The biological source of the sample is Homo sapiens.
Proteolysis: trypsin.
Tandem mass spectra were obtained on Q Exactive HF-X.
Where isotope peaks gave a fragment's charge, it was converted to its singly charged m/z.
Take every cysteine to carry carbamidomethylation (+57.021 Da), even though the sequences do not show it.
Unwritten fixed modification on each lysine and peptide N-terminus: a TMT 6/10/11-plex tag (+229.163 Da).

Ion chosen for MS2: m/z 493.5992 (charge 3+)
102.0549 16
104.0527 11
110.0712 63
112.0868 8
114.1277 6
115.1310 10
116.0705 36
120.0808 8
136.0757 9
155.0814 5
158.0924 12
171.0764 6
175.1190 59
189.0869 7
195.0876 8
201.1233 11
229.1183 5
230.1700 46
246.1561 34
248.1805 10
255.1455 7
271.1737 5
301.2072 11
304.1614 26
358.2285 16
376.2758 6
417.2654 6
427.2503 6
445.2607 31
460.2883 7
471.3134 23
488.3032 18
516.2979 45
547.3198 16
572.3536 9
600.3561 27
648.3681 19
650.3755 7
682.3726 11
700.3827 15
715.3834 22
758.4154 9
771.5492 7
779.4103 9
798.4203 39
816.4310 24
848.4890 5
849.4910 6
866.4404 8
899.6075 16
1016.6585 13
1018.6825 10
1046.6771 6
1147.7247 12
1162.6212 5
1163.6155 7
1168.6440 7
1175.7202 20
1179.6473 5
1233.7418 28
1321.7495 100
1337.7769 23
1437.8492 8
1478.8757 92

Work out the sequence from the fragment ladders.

The neutral mass of the precursor (m/z 493.5992, 3+) is 1477.776 Da.

y series, read from the C-terminus, starting from water plus a proton (19.018):
y1 175.1190: +156.1012 = R
y? 460.2883: +285.1693 = a gap that this step does not resolve
y? 547.3198: +87.0315 = S
y? 648.3681: +101.0483 = T
y? 779.4103: +131.0422 = M
y? 866.4404: +87.0301 = S
From the final y ion to the full peptide (MH+): 612.34 = a gap that this step does not resolve

The b ladder begins at 1.007 (a proton) and is read from the N-terminus:
b? 358.2285: +357.2212 = a mass that would fit Q, or A + G, after taking off the terminal +229.16
b? 445.2607: +87.0322 = S
b? 516.2979: +71.0372 = A
b? 700.3827: +184.0848 = a mass that would fit P + S

From b 516.2979, y 866.4404 and the neutral mass: 97.05 = P

Combined: <gap 357.2212>SAPSMTS<gap 285.1693>R. These steps give only the mass of each gap.

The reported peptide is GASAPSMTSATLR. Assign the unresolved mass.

357.2212 Da is [+229.1629]-GA, whose residues add up to 357.222.
285.1693 Da is ATL, whose residues add up to 285.169.
Total: 1477.776 Da calculated, 1477.776 Da from the precursor.

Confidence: secure, 99%
Ion assignments: 104.0527 immonium M | 112.0868 immonium R-17 | 158.0924 y1-17 | 175.1190 y1 | 230.1700 cleaved tag | 271.1737 y2-17 | 358.2285 b2 | 417.2654 a3 | 427.2503 b3-18 | 445.2607 b3 | 460.2883 y4 | 488.3032 a4 | 516.2979 b4 | 547.3198 y5 | 648.3681 y6 | 682.3726 b6-18 | 700.3827 b6 | 779.4103 y7 | 866.4404 y8